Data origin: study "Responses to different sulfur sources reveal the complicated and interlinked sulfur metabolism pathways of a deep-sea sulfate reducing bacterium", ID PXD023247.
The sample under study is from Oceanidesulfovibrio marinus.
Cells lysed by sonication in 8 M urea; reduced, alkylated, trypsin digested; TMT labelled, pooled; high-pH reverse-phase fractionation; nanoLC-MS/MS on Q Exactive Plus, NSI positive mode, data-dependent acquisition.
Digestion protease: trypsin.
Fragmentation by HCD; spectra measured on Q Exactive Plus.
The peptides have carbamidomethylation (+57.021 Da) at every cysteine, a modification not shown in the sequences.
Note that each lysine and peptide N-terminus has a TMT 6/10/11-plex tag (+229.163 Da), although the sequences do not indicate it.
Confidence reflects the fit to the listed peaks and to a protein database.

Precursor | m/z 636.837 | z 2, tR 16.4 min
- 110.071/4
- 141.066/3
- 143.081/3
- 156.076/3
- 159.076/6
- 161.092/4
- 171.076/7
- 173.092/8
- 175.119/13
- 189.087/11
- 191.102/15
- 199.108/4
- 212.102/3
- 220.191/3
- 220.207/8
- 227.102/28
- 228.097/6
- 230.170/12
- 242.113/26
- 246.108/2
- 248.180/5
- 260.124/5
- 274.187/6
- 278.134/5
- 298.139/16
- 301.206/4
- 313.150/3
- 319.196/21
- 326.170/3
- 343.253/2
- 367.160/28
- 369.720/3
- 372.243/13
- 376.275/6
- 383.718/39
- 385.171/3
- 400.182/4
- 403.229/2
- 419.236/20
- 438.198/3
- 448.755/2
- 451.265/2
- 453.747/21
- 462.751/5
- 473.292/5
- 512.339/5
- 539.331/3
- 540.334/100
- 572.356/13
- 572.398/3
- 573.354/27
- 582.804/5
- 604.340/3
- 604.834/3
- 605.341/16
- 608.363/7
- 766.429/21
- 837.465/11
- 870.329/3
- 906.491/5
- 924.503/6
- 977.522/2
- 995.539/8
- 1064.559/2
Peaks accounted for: 191.102 y2, 278.134 y3, 301.206 b1, 372.243 b2, 540.334 b4, 766.429 b6, 837.465 b7, 924.503 b8, 995.539 b9, 173.092 y2-H2O, 260.124 y3-H2O, 906.491 b8-H2O, 977.522 b9-H2O, 1064.559 b10-H2O, 512.339 a4, 228.097 int(SAS-H2O), 246.108 int(SAS), 298.139 int(APE), 385.171 int(PEAS), 230.170 whole tag
Best hit: AAPAPEASASTA
ID confidence: near certain, 99%
Mods: only the fixed ones
Calculated monoisotopic mass: 1271.6560 Da
Share of listed intensity explained: 39%
Bonds covered: 8 of 11
Taxon: Oceanidesulfovibrio marinus
Specificity: one end was not made by the enzyme
Stretches of unproven order: P3-A4, P5-E6, T11-A12